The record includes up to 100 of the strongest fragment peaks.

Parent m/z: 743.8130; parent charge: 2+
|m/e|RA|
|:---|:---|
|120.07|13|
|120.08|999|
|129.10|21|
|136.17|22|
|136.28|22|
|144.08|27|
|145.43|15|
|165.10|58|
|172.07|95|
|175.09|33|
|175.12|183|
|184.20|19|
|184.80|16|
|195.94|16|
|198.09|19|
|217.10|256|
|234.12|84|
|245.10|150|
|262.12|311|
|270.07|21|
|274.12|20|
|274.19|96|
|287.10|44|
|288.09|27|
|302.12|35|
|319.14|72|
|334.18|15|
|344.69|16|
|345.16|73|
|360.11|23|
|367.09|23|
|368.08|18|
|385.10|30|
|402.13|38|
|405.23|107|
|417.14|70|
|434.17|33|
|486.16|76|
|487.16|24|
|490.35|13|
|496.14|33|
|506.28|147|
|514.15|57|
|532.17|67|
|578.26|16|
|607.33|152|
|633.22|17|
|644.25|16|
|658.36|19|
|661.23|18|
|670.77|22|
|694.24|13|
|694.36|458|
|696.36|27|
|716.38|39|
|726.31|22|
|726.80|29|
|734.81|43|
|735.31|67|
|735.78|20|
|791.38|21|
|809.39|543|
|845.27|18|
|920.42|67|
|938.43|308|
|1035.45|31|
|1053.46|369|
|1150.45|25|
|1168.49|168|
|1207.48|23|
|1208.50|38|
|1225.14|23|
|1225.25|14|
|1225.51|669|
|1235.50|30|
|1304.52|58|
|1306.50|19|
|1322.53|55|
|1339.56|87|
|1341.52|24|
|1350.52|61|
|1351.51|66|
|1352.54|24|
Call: FNGDDEDSTTMVR
Conf.: 99%
Modifications: none
Theoretical neutral mass: 1485.6042 Da
Backbone bonds with an ion: 12 of 12
Protein: Fe-S oxidoreductase (SAMN02745219_02671, A0A1M6JQL7)
Protein positions: 212-224
Observed mass: 1485.611 Da
Residues the ladder does not order: none
Ion assignments: 120.08 = imm(F), 144.08 = int(NG-CO), 172.07 = int(NG), 175.12 = y1, 234.12 = a2, 245.10 = b2-NH3, 262.12 = b2, 274.19 = y2, 287.10 = int(NGD), 288.09 = int(GDD), 302.12 = b3-NH3, 319.14 = b3, 360.11 = int(DDE), 402.13 = int(NGDD), 405.23 = y3, 417.14 = b4-NH3, 434.17 = b4, 506.28 = y4, 532.17 = b5-NH3, 607.33 = y5, 694.36 = y6, 734.81 = prec-H2O++, 735.31 = prec-H2O++ isotope, 809.39 = y7, 920.42 = y8-H2O, 938.43 = y8, 1035.45 = y9-H2O, 1053.46 = y9, 1168.49 = y10, 1225.51 = y11, 1322.53 = y12-NH3, 1339.56 = y12

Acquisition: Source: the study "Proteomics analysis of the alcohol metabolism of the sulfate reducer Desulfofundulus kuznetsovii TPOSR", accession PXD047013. Organism of origin: Desulfofundulus sp. TPOSR. Conditions of this sample: strain: TPOSR (DSM 110707); genome: GCF_011393055.1; material: cells; time: mid-exponential phase. Protease: trypsin. Spectra were recorded on Orbitrap Exploris 480 using HCD fragmentation.